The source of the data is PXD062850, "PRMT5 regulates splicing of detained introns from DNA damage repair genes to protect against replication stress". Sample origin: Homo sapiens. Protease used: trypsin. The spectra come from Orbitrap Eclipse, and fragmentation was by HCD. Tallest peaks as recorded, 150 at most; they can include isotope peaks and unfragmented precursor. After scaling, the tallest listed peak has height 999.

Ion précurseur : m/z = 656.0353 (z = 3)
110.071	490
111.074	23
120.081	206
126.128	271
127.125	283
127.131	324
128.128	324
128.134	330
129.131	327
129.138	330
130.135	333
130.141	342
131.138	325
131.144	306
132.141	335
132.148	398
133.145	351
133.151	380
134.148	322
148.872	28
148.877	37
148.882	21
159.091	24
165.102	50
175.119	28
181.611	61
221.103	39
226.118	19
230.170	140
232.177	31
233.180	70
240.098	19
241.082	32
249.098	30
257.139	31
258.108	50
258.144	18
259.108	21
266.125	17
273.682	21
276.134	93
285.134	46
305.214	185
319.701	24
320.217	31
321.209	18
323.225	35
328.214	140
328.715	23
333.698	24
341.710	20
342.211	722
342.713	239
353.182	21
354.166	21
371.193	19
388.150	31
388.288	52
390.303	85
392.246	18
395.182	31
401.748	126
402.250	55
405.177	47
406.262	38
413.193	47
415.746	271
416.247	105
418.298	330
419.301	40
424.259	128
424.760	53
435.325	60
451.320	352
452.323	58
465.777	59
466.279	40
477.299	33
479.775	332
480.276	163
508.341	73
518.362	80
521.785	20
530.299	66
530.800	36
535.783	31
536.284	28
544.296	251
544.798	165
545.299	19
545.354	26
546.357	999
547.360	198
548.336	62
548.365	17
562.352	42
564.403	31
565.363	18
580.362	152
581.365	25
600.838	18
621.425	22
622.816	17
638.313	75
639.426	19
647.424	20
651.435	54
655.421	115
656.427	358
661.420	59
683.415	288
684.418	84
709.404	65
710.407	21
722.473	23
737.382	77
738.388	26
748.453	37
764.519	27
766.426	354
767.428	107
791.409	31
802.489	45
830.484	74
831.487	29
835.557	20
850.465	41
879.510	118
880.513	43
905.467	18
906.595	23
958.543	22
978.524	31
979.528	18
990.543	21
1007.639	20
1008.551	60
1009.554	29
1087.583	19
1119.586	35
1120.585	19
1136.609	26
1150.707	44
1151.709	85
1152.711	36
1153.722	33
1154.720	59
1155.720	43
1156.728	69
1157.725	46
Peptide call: (+304.21)-LQHFQELGEEK(+304.21) (confidence 99%)
Modified residues: a TMTpro tag on the N-terminus and a TMTpro tag on K11 | Formula: C76[13C]14H142N18[15N]4O26 | Precursor mass error: +1.2 ppm | Matched intensity: 78% | Bond coverage: 10 of 10 | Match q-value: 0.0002 | Order not fixed by the main ion series: none
Annotation: Imm-H (110.07), Imm-H+i (111.07), Imm-F (120.08), tag reporter (126.13), tag reporter (127.13), tag reporter (127.13), tag reporter (128.13), tag reporter (128.13), tag reporter (129.13), tag reporter (129.14), tag reporter (130.14), tag reporter (130.14), tag reporter (131.14), tag reporter (131.14), tag reporter (132.14), tag reporter (132.15), tag reporter (133.15), tag reporter (133.15), tag reporter (134.15), internal QE-H2O (240.10), internal HF-CO (257.14), internal QE (258.11), internal QH (266.13), internal FQ (276.13), internal HF (285.13), whole tag (305.21), b(3)-NH3^2 (333.70), b(3)^2 (342.21), b(3)^2+i (342.71), internal QEL-H2O (353.18), internal QEL (371.19), a(1) (390.30), internal FQE (405.18), internal QHF (413.19), b(4)^2 (415.75), b(4)^2+i (416.25), b(1) (418.30), b(1)+i (419.30), y(1) (451.32), y(1)+i (452.32), b(5)^2 (479.78), b(5)^2+i (480.28), a(2) (518.36), b(6)-NH3^2 (535.78), b(6)-NH3^2+i (536.28), b(6)^2 (544.30), b(6)^2+i (544.80), b(6)^2+2i (545.30), b(2) (546.36), b(2)+i (547.36), b(2)+2i (548.37), y(2)-H2O (562.35), y(2) (580.36), y(2)+i (581.37), b(7)^2 (600.84), b(3) (683.42), b(3)+i (684.42), y(3) (709.40), y(3)+i (710.41), y(4) (766.43), y(4)+i (767.43), a(4) (802.49), b(4) (830.48), b(4)+i (831.49), y(5) (879.51), y(5)+i (880.51), b(5) (958.54), y(6)-H2O (990.54), y(6) (1008.55), y(6)+i (1009.55), b(6) (1087.58), y(7)-NH3 (1119.59), y(7)-NH3+i (1120.59), y(7) (1136.61)
Probably mixed in: (+304.21)-TAALSLK(+304.21) (2+, m/z 656.43): b(2) (477.30), b(3) (548.34), y(2) (564.40), y(3) (651.44), b(4) (661.42), b(5) (748.45), y(4) (764.52), y(5) (835.56), y(6) (906.60)